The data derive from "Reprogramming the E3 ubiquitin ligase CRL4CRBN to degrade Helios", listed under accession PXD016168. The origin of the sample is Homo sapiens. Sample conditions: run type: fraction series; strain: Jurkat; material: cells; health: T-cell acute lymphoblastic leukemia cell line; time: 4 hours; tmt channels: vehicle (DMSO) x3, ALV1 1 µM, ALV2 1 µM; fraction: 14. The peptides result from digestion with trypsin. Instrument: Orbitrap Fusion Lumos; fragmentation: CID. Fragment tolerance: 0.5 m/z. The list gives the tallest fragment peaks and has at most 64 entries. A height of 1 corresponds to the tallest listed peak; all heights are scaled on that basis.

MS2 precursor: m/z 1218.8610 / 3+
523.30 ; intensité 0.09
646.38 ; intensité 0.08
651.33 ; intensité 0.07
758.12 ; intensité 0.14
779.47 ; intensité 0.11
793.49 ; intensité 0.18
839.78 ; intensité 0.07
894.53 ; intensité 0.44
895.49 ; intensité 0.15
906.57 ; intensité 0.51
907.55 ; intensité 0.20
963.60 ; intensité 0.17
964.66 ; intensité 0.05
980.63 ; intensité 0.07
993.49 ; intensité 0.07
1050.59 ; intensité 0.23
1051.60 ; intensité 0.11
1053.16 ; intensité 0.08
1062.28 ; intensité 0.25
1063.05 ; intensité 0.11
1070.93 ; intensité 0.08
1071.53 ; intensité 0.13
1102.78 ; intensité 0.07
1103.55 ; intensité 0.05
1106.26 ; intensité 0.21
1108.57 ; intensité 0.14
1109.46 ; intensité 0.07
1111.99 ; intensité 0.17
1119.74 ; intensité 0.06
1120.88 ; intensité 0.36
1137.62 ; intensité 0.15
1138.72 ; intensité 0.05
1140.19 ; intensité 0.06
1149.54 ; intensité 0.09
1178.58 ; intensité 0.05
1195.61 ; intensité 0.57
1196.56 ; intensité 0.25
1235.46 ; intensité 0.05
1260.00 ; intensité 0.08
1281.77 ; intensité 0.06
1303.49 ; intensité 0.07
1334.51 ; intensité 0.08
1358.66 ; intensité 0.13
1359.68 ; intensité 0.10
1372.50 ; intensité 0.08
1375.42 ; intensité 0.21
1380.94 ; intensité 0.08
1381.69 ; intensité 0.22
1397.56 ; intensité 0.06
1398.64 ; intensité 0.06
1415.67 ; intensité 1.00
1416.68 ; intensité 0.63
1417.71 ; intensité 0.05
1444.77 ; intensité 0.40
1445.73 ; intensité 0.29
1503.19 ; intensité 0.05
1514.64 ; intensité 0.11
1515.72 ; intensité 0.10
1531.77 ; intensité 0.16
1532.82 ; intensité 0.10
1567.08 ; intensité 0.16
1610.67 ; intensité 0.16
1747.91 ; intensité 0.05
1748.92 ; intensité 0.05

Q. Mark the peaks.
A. 523.30 [y5]; 651.33 [y6]; 779.47 [y7]; 894.53 [y8]; 993.49 [y9]; 1108.57 [y10]; 1195.61 [y11]; 1358.66 [y12]; 1415.67 [y13]; 1514.64 [y14]; 758.12 [y14(2+)]; 1106.26 [y20(2+)]; 1375.42 [y26(2+)]; 646.38 [b4]; 793.49 [b5]; 906.57 [b6]; 963.60 [b7]; 1050.59 [b8]; 1137.62 [b9]; 1281.77 [b11]; 1444.77 [b12]; 1531.77 [b13]; 1747.91 [b15]; 1070.93 [b18(2+)]; 1120.88 [b19(2+)]; 1567.08 [b27(2+)]; 1610.67 [b28(2+)]; 1119.74 [b9-H2O]; 980.63 [b17-H2O(2+)]; 1140.19 [b20-H2O(2+)]; 1062.28 [b18-H2O(2+) or y19(2+)]; 895.49 [y8+i]; 907.55 [b6+i]; 964.66 [b7+i]; 1051.60 [b8+i]; 1109.46 [y10+i]; 1138.72 [b9+i]; 1196.56 [y11+i]; 1359.68 [y12+i]; 1416.68 [y13+i]; 1445.73 [b12+i]; 1515.72 [y14+i]; 1532.82 [b13+i]; 1748.92 [b15+i]

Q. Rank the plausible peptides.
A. (tmt)-ATEDFLGSSSGYSSEDDYVGYSDVDQQSSSSR
Match confidence: 99%
Other possibilities: nothing close

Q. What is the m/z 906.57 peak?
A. mz=906.57; ion=b6; description=the first 6 residues (ATEDFL), charge 1+

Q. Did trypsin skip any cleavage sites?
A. None.

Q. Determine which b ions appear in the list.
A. b4, b5, b6, b7, b8, b9, b11, b12, b13, b15, b18, b19, b27 and b28.